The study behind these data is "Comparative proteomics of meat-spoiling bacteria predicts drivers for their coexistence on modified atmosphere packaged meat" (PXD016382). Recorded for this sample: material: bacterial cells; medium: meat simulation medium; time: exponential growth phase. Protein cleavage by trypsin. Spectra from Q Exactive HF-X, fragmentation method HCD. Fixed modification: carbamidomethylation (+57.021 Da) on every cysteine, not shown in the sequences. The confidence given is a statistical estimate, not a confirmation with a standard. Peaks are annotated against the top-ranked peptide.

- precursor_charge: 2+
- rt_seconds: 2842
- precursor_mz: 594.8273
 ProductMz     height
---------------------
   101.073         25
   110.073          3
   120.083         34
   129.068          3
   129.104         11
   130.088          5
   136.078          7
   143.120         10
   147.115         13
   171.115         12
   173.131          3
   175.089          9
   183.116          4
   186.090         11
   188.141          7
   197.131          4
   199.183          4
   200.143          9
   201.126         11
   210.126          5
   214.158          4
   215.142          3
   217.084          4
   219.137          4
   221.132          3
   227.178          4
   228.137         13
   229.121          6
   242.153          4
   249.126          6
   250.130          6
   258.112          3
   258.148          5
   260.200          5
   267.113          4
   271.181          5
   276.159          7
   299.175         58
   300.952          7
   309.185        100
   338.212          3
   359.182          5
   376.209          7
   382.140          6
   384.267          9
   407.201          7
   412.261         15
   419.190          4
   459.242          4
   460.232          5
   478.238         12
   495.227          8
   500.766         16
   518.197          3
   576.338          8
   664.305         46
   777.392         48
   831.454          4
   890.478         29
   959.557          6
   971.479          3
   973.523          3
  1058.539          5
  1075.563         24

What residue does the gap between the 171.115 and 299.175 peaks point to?
The step is 128.060; glutamine (Q) has residue mass 128.059 and matches it.

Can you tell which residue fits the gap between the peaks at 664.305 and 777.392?
Gap: 113.087 | Match: leucine or isoleucine (L/I) | Residue mass: 113.084

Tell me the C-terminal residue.
Lysine, i.e. K.

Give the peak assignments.
147.115 (y1), 276.159 (y2), 407.201 (y3), 478.238 (y4), 664.305 (y6), 777.392 (y7), 890.478 (y8), 1075.563 (y10), 171.115 (b2), 299.175 (b3), 412.261 (b4), 129.104 (y1-H2O), 130.088 (y1-NH3), 258.148 (y2-H2O), 460.232 (y4-H2O), 500.766 (y9-H2O^2), 1058.539 (y10-NH3), 143.120 (a2), 271.181 (a3), 384.267 (a4), 186.090 (int. GQ), 199.183 (int. LI-CO), 214.158 (int. QL-CO), 227.178 (int. LI), 242.153 (int. QL), 258.112 (int. ADA), 101.073 (immonium Q)

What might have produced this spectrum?
IGQLIADAMEK (confidence 99%)

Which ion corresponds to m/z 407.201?
m/z 407.201 is identified as y3, representing the last 3 residues (MEK), charge 1+.